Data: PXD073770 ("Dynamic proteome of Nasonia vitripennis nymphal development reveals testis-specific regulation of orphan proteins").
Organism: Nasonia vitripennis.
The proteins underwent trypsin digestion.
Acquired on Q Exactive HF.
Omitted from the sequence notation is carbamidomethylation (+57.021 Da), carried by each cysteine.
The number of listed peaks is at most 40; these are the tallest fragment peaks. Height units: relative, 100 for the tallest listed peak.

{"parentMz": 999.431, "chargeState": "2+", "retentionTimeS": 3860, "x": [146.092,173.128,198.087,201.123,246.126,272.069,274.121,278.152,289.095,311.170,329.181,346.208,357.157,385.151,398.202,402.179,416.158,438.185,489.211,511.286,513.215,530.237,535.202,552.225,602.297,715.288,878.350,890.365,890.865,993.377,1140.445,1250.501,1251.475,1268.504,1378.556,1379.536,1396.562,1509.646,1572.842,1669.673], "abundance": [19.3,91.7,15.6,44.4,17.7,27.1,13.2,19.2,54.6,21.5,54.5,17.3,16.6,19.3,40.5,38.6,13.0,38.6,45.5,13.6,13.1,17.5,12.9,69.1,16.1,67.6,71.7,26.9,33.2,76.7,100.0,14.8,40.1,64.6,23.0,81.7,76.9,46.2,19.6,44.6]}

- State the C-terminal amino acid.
  K = lysine.

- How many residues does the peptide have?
  Number of residues: 15.

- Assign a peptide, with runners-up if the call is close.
  #1 TVQCIQQFDYYNCMK [secure, 99%]

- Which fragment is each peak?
  - y2, 278.152
- y3, 438.185
- y4, 552.225
- y5, 715.288
- y6, 878.350
- y7, 993.377
- y8, 1140.445
- y9, 1268.504
- y10, 1396.562
- y11, 1509.646
- y12, 1669.673
- b2, 201.123
- b3, 329.181
- b4, 489.211
- b5, 602.297
- y4-NH3, 535.202
- y9-H2O, 1250.501
- y9-NH3, 1251.475
- y10-H2O, 1378.556
- y10-NH3, 1379.536
- y13-H2O++, 890.365
- y13-NH3++, 890.865
- b3-H2O, 311.170
- a2, 173.128
- int CI-CO, 246.126
- int CI, 274.121
- int QC, 289.095
- int QCI, 402.179
- int QCIQ, 530.237

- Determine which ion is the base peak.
  It is y8 at m/z 1140.445: the last 8 residues (FDYYNCMK), charge 1+.

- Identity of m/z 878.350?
  m/z 878.350 is due to y6, that is, the last 6 residues (YYNCMK), charge 1+.

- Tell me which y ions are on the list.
  y2, y3, y4, y5, y6, y7, y8, y9, y10, y11 and y12.